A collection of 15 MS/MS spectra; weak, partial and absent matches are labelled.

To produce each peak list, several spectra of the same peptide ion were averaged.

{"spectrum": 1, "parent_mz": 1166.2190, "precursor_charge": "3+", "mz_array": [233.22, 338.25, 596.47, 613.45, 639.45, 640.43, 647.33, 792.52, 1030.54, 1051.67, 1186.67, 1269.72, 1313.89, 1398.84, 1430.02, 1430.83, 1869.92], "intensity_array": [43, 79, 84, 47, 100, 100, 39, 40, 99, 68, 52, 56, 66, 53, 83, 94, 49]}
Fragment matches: 338.25 [b3]; 639.45 [b6]; 1051.67 [y11]; 1269.72 [y13]; 1313.89 [b24-H2O²⁺]; 1398.84 [y14]; 1430.02 [y27²⁺]
Peptide matches:
1) SLHSLTPEISDEDEDPYAVESMVVHGVLDAGGK [60%]
2) something else [40%]

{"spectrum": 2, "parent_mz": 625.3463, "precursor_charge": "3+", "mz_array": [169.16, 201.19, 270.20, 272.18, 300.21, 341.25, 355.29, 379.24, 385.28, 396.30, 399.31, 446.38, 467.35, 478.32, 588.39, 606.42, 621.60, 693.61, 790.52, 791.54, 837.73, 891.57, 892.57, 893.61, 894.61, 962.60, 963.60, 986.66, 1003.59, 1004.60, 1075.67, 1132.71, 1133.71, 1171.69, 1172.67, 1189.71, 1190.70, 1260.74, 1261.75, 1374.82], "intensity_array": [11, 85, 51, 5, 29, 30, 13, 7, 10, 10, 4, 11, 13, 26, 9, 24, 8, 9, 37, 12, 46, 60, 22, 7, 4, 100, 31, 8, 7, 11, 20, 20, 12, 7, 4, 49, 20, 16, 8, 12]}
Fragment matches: 201.19 [b2]; 270.20 [b3-H2O]; 341.25 [y3]; 446.38 [y8²⁺]; 478.32 [y4]; 588.39 [y5-H2O]; 606.42 [y5]; 790.52 [y7]; 791.54 [y7+i]; 837.73 [y17²⁺]; 891.57 [y8]; 892.57 [y8+i]; 962.60 [y9]; 963.60 [y9+i]; 1075.67 [y10]; 1132.71 [y11]; 1133.71 [y11+i]; 1171.69 [y12-H2O]; 1189.71 [y12]; 1190.70 [y12+i]; 1260.74 [y13]; 1261.75 [y13+i]; 1374.82 [y14]
Peptide matches:
1) SLSLVNAGGIATAIQHHGK [99%]

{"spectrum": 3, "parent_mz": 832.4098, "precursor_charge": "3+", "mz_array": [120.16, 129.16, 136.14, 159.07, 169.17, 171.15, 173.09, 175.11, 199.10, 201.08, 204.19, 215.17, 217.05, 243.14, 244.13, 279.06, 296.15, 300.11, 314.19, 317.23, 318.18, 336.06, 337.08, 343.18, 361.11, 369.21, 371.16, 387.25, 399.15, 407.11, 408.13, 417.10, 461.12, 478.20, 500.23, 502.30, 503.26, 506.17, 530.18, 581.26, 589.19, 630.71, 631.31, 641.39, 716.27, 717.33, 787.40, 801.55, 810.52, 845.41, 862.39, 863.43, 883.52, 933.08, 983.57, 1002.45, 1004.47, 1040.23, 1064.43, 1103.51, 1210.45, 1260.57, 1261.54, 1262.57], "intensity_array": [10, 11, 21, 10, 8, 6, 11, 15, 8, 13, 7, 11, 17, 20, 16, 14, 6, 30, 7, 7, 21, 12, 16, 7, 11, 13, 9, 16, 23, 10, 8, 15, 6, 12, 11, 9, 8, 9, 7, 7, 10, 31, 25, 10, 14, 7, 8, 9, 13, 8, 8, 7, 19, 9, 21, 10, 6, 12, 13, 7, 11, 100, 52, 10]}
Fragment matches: 136.14 [imm Y]; 175.11 [y1]; 199.10 [b2-H2O]; 217.05 [b2]; 300.11 [b3-H2O]; 318.18 [b3]; 343.18 [y3-H2O]; 361.11 [y3]; 399.15 [b4-H2O]; 417.10 [b4]; 502.30 [a5]; 530.18 [b5]; 630.71 [y11²⁺]; 631.31 [b6]; 845.41 [y7-NH3]; 862.39 [y7]; 883.52 [y16²⁺]; 933.08 [y17²⁺]; 983.57 [y18²⁺]; 1040.23 [y19²⁺]; 1064.43 [y9]; 1260.57 [y11]; 1261.54 [y11+i]
Peptide matches:
1) TDTVITVYGDAVPVSDEEKDSVR [99%]

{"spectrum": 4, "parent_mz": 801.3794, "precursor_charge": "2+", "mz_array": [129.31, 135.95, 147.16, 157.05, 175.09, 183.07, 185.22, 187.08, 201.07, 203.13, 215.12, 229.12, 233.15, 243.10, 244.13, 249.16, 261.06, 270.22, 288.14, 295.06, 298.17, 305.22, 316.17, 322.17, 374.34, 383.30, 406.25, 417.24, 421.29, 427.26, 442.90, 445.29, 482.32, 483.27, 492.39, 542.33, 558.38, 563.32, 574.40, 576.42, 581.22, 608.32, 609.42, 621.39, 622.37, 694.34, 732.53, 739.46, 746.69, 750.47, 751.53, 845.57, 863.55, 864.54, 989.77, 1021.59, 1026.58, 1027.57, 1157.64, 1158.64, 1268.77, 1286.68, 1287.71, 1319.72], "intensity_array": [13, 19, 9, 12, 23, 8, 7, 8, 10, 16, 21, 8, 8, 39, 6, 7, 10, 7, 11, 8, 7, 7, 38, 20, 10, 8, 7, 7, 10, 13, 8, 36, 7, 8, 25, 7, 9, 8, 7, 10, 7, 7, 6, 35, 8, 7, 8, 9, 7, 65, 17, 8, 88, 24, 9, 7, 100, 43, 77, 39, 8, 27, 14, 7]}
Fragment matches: 175.09 [a2 or y1]; 185.22 [b2-H2O]; 203.13 [b2]; 288.14 [a3]; 298.17 [b3-H2O]; 305.22 [y2-NH3]; 316.17 [b3]; 322.17 [y2]; 417.24 [a4]; 421.29 [y3]; 427.26 [b4-H2O]; 445.29 [b4]; 492.39 [y4]; 558.38 [b5-H2O]; 576.42 [b5]; 621.39 [y5]; 622.37 [y5+i]; 739.46 [b6]; 750.47 [y6]; 751.53 [y6+i]; 845.57 [y7-H2O]; 863.55 [y7]; 864.54 [y7+i]; 1026.58 [y8]; 1027.57 [y8+i]; 1157.64 [y9]; 1158.64 [y9+i]; 1268.77 [y10-H2O]; 1286.68 [y10]; 1287.71 [y10+i]
Peptide matches:
1) SDLEMYLEEAVFR [99%]

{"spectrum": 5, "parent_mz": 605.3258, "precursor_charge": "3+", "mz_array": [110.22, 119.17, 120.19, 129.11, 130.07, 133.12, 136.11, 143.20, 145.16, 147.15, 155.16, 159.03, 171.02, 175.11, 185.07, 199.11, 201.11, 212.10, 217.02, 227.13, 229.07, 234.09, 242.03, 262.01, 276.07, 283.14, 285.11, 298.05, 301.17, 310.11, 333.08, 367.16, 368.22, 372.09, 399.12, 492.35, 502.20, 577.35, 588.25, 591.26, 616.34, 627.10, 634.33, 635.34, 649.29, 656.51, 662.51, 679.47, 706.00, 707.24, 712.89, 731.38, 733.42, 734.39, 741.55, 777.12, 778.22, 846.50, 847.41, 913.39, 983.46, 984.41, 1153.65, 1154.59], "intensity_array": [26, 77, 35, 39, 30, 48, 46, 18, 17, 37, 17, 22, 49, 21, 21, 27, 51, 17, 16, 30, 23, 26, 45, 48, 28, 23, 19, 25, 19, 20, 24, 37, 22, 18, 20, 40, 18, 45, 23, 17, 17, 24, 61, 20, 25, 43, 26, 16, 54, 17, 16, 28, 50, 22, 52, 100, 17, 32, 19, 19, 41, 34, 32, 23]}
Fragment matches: 129.11 [y1-H2O]; 136.11 [imm Y]; 147.15 [y1]; 234.09 [a2]; 262.01 [b2]; 310.11 [y2]; 333.08 [b3]; 367.16 [y3]; 492.35 [y9²⁺]; 577.35 [y5]; 591.26 [b12²⁺]; 616.34 [y6-H2O]; 627.10 [y12²⁺]; 634.33 [y6]; 635.34 [y6+i]; 662.51 [y13²⁺]; 706.00 [y14²⁺]; 733.42 [y7]; 734.39 [y7+i]; 741.55 [y15²⁺]; 777.12 [y16²⁺]; 846.50 [y8]; 847.41 [y8+i]; 983.46 [y9]; 1153.65 [y11]; 1154.59 [y11+i]
Peptide matches:
1) TC(cam)AASAVGLHLVGPLGYK [99%]

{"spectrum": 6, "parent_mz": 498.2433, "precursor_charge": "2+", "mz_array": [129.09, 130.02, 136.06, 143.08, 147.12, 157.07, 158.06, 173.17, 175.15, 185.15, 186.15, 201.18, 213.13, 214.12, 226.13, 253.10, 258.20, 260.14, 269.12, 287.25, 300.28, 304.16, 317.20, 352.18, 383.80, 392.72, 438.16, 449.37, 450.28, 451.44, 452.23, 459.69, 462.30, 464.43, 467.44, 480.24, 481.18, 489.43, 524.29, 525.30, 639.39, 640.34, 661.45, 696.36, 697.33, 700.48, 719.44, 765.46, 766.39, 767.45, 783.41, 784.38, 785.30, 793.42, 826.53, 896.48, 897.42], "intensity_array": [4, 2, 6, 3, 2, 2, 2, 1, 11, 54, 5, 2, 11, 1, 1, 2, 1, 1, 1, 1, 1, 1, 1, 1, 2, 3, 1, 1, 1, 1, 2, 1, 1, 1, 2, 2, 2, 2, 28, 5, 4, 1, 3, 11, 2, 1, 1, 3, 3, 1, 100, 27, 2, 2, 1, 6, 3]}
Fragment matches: 136.06 [imm Y]; 175.15 [y1]; 185.15 [a2]; 213.13 [b2]; 489.43 [p-H2O²⁺]; 524.29 [y4]; 525.30 [y4+i]; 639.39 [y5]; 640.34 [y5+i]; 696.36 [y6]; 697.33 [y6+i]; 765.46 [y7-H2O]; 766.39 [y7-NH3]; 767.45 [y7-NH3+i]; 783.41 [y7]; 784.38 [y7+i]; 793.42 [a8]; 896.48 [y8]; 897.42 [y8+i]
Peptide matches:
1) VISGDGYER [99%]

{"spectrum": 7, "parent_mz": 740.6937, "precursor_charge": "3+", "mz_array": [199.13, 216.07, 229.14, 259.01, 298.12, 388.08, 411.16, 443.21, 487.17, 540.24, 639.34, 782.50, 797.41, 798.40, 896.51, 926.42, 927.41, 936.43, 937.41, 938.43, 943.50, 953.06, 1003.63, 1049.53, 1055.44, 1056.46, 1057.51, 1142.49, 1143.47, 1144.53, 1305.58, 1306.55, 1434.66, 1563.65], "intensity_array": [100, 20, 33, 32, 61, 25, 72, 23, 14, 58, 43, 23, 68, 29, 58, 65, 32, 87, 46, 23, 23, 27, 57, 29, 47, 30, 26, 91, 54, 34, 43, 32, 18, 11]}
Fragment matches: 298.12 [b3-H2O]; 411.16 [y3]; 540.24 [y4]; 639.34 [y5]; 782.50 [y13²⁺ or b14-H2O²⁺]; 797.41 [y7]; 798.40 [y7+i]; 896.51 [y15²⁺]; 926.42 [y8]; 927.41 [y8+i]; 953.06 [y16²⁺]; 1003.63 [y17²⁺]; 1055.44 [y9]; 1056.46 [y9+i]; 1142.49 [y10]; 1143.47 [y10+i]; 1305.58 [y11]; 1306.55 [y11+i]; 1434.66 [y12]; 1563.65 [y13]
Peptide matches:
1) TLTLVEEEYSEESAVEHVR [99%]

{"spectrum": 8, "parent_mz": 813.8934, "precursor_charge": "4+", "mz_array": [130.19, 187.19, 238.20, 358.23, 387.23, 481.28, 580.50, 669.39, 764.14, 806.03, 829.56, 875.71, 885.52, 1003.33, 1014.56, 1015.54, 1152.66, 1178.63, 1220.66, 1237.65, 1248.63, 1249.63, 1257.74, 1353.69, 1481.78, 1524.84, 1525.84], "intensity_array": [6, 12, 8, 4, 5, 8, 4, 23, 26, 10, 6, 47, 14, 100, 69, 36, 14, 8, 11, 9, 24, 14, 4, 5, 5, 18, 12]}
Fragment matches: 580.50 [b10-H2O²⁺]; 669.39 [y20³⁺]; 875.71 [y17²⁺]; 885.52 [b8]; 1003.33 [y20²⁺]; 1014.56 [b9]; 1015.54 [b9+i]; 1220.66 [a11]; 1248.63 [b11 or y25²⁺]; 1524.84 [y15]; 1525.84 [y15+i]
Peptide matches:
1) REQTLEAGEYAPSAPQPPSHGSGSSQLSDIR [60%]
2) something else [40%]

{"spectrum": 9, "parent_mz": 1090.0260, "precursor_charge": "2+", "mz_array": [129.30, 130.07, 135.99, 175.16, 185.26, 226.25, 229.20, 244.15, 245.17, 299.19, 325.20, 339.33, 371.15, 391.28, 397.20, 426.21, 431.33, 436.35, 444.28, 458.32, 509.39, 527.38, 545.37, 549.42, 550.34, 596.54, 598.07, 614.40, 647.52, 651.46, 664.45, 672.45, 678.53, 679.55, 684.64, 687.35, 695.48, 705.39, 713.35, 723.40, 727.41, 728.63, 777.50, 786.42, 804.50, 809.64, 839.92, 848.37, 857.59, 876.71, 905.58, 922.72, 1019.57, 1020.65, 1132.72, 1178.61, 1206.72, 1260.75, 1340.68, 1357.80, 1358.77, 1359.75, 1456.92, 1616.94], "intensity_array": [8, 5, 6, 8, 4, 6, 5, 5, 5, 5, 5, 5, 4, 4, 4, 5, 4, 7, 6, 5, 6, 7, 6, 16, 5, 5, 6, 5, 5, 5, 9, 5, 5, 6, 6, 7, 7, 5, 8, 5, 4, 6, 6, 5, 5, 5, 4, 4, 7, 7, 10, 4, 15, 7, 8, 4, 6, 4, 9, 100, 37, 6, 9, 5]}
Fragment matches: 175.16 [y1]; 436.35 [y3]; 444.28 [b5-H2O]; 545.37 [b6-H2O]; 549.42 [y4]; 550.34 [y4+i]; 664.45 [y5]; 679.55 [y12²⁺]; 695.48 [a7]; 705.39 [b7-H2O]; 723.40 [b7]; 777.50 [y6]; 804.50 [b8-H2O]; 905.58 [y8]; 1019.57 [y9]; 1020.65 [y9+i]; 1132.72 [y10]; 1260.75 [y11]; 1340.68 [y12-NH3]; 1357.80 [y12]; 1358.77 [y12+i]; 1456.92 [y13]; 1616.94 [y14]
Peptide matches:
1) STDGTTC(cam)VPQINGAIDIFNR [99%]

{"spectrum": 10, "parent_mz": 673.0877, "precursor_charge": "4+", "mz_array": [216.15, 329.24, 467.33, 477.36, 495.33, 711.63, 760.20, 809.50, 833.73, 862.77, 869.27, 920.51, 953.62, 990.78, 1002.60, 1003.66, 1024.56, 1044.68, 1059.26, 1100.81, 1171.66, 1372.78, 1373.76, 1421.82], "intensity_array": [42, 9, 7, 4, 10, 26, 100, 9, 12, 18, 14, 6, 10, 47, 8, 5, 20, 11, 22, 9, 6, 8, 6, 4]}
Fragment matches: 216.15 [b2]; 329.24 [b3]; 477.36 [b9²⁺]; 711.63 [y11²⁺]; 760.20 [y12²⁺]; 833.73 [y13²⁺]; 869.27 [y14²⁺]; 953.62 [b9]; 990.78 [y17²⁺]; 1024.56 [b10]; 1044.68 [y8]; 1059.26 [y18²⁺]; 1171.66 [b11]; 1421.82 [y11]
Peptide matches:
1) SQLMIHGADAFPFTEERLEELQK [90%]

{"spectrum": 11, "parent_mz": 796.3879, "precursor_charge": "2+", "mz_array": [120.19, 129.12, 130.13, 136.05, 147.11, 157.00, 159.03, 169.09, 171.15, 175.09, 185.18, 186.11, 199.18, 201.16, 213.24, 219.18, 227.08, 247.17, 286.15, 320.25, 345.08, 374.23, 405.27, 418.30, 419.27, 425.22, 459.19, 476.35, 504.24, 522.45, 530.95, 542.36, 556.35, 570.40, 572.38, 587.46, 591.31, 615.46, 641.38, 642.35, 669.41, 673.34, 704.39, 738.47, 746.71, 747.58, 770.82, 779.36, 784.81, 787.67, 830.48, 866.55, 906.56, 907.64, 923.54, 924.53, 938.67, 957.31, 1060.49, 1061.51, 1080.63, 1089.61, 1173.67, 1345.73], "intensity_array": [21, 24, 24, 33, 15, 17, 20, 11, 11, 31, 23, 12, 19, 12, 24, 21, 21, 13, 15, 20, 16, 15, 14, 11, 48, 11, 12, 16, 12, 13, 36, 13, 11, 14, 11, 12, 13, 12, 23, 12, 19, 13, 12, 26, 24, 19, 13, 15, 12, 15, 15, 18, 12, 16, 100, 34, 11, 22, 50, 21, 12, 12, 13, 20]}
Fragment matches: 120.19 [imm F]; 175.09 [y1]; 219.18 [a2]; 247.17 [b2]; 286.15 [b3-H2O]; 419.27 [y3 or b4]; 530.95 [y9²⁺]; 587.46 [y10²⁺ or b11²⁺]; 591.31 [y5]; 641.38 [a6]; 669.41 [b6]; 738.47 [y6]; 787.67 [p-H2O²⁺]; 866.55 [y7]; 923.54 [y8]; 924.53 [y8+i]; 1060.49 [y9]; 1061.51 [y9+i]; 1173.67 [y10]; 1345.73 [y12]
Peptide matches:
1) VFGDLHGQFGDLMR [99%]

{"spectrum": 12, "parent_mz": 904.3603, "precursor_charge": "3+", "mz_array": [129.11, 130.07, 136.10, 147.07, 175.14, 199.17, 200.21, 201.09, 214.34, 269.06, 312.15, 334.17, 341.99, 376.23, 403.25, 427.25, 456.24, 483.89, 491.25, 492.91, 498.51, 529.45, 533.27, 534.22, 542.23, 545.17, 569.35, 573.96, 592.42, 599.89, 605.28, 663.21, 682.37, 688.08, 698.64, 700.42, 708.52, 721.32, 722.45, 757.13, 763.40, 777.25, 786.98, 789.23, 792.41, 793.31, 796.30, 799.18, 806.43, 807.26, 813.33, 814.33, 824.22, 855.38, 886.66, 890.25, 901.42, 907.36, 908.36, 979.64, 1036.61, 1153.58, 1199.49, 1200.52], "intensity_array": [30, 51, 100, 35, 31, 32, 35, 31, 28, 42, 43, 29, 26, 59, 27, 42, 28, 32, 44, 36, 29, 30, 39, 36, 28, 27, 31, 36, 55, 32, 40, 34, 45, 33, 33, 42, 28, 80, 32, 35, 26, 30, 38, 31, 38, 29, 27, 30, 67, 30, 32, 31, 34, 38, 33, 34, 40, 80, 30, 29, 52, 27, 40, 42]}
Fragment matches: 136.10 [imm Y]; 175.14 [y1]; 334.17 [b3]; 376.23 [y3]; 456.24 [b8²⁺]; 491.25 [y4]; 592.42 [y5]; 599.89 [b12-H3PO4²⁺]; 708.52 [y12²⁺]; 721.32 [y6]; 722.45 [y6+i]; 757.13 [b14²⁺]; 792.41 [y7]; 813.33 [b8-H3PO4]; 907.36 [y8]; 908.36 [y8+i]; 1199.49 [y10]
Peptide matches:
1) SMDAES(ph)PISGQISEYEDAETDNSR [70%]
2) SMDAESPIS(ph)GQISEYEDAETDNSR [15%]
3) SMDAESPISGQIS(ph)EYEDAETDNSR [15%]
The fragments leave the site open.

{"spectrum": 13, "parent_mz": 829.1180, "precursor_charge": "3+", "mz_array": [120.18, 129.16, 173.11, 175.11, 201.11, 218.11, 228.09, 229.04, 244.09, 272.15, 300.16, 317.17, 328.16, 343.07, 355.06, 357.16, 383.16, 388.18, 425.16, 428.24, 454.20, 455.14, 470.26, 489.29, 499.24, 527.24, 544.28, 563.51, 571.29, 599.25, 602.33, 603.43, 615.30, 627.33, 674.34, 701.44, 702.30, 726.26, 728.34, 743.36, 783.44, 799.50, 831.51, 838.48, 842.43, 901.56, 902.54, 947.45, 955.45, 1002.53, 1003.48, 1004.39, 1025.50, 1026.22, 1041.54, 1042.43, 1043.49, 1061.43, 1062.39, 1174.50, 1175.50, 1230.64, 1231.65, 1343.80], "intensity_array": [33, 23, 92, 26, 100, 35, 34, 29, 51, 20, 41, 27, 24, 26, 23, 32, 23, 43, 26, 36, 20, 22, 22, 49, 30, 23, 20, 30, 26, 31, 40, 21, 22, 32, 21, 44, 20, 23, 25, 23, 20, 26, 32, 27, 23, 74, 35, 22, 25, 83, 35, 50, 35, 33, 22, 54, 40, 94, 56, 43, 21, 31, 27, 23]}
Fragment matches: 129.16 [y1-H2O]; 173.11 [a2]; 201.11 [b2]; 218.11 [y2]; 272.15 [a3]; 300.16 [b3]; 317.17 [y3]; 388.18 [y4]; 428.24 [b4]; 489.29 [y5]; 499.24 [b5]; 602.33 [y6]; 603.43 [y6+i]; 627.33 [b6]; 701.44 [y7]; 702.30 [y7+i]; 728.34 [b7]; 799.50 [b8]; 901.56 [y9]; 902.54 [y9+i]; 1002.53 [y10]; 1003.48 [y10+i]; 1025.50 [b10-H2O]; 1230.64 [y12]; 1231.65 [y12+i]; 1343.80 [y13]
Peptide matches:
1) SIVQAQTAN(deam)EVLDLTAEVITAVAK [95%]

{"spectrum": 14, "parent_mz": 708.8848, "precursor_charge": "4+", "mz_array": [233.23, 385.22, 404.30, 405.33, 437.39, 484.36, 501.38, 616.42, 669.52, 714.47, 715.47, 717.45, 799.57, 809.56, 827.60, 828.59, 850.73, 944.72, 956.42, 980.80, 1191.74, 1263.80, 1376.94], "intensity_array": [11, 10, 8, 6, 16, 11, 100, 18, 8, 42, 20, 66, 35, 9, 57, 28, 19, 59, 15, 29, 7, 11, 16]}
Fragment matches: 404.30 [y4]; 484.36 [y5-NH3]; 501.38 [y5]; 616.42 [y6]; 669.52 [y19³⁺]; 714.47 [b6]; 715.47 [b6+i]; 717.45 [y7]; 799.57 [a7 or y8-NH3]; 809.56 [b7-H2O]; 827.60 [b7]; 828.59 [b7+i]; 850.73 [b15²⁺]; 1263.80 [b11]; 1376.94 [b12]
Peptide matches:
1) RLEEVSLPLIILHGEADMVTDPAVSK [90%]

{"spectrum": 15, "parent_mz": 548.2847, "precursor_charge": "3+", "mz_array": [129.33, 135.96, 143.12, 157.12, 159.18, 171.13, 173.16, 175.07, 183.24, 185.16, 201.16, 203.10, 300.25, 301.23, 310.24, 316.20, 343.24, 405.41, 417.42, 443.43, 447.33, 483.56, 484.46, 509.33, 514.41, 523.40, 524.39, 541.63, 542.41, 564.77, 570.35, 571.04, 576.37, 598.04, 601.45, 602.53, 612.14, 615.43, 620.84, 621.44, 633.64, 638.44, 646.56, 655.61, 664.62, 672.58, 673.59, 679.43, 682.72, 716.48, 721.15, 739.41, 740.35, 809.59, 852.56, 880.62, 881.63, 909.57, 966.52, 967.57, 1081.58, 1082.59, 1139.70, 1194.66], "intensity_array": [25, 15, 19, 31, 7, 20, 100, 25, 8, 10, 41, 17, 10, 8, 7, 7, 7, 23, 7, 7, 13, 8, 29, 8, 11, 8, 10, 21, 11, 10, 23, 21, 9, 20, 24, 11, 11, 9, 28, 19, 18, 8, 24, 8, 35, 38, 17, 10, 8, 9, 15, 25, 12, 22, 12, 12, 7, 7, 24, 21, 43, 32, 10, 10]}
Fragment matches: 157.12 [y1-H2O]; 175.07 [y1 or a2]; 185.16 [b2-H2O]; 201.16 [y3²⁺]; 203.10 [b2]; 316.20 [b3]; 405.41 [y7²⁺]; 443.43 [y13³⁺]; 484.46 [y9²⁺]; 514.41 [y4]; 570.35 [y11²⁺]; 601.45 [y5]; 602.53 [y5+i]; 620.84 [y12²⁺]; 664.62 [y13²⁺]; 672.58 [y6]; 673.59 [y6+i]; 721.15 [y14²⁺]; 809.59 [y7]; 880.62 [y8]; 881.63 [y8+i]; 1139.70 [y11]
Peptide matches:
1) SDLSTGN(deam)SAHASLLLR [99%]

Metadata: Species of origin: Zea mays. Fragmentation by HCD. MS2 resolution: low (0.5 m/z tolerance).